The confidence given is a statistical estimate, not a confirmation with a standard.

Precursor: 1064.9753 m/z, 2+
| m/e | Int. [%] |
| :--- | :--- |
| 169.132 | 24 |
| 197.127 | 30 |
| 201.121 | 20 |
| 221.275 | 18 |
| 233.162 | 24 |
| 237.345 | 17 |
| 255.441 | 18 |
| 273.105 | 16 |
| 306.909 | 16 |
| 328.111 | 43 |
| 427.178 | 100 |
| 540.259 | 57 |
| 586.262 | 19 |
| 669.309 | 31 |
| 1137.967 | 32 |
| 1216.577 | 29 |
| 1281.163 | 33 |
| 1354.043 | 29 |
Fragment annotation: {"b3": 328.111, "b4": 427.178, "b5": 540.259, "b6": 669.309, "b11": 1216.577, "internal PV-CO": 169.132, "internal PV": 197.127, "internal VT": 201.121}
Leading candidate: DDPVIEGPMYVTEMAFLSD
Estimated confidence: fair
Neutral mass: 2127.936 Da

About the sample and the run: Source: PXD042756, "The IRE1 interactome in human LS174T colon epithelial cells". Material from Homo sapiens was analysed. Digestion of the proteins employed trypsin. The instrument was Q Exactive. Fragment peaks have been charge-reduced to 1+ wherever their charge could be determined.